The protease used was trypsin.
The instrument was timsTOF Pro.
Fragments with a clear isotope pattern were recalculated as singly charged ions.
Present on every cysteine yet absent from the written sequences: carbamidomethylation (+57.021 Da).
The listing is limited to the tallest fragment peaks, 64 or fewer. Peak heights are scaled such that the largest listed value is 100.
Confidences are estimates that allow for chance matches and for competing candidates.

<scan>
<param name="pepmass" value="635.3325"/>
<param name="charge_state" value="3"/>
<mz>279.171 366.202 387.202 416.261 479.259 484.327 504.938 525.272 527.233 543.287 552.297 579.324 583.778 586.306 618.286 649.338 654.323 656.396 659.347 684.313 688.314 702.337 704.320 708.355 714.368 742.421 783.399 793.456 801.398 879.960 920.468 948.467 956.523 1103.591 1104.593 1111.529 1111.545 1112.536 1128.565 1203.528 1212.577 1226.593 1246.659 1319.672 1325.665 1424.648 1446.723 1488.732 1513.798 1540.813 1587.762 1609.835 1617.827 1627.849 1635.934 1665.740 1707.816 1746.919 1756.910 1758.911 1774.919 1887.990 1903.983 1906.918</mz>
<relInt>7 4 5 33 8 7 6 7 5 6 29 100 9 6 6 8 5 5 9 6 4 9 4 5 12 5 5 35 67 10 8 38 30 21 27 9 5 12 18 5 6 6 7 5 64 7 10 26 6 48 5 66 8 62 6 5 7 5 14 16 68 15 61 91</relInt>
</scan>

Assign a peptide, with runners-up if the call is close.
TKDIEDVFYK[hydroxyisobutyryl]YGAIR
Confidence: fairly high
Other possibilities: n/a

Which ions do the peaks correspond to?
416.26 [y4]; 525.27 [int(FYK[hydroxyisobutyryl])]; 552.30 [y8^2+]; 579.32 [y5]; 654.32 [b10-H2O^2+]; 659.35 [y10^2+]; 684.31 [b6-H2O]; 702.34 [b6]; 793.46 [y6]; 801.40 [b7]; 920.47 [a8]; 948.47 [b8]; 956.52 [y7]; 1103.59 [y8]; 1104.59 [y8 13C]; 1111.53 [b9]; 1112.54 [b9 13C]; 1325.67 [b10]; 1446.72 [y11]; 1488.73 [b11]; 1903.98 [parent]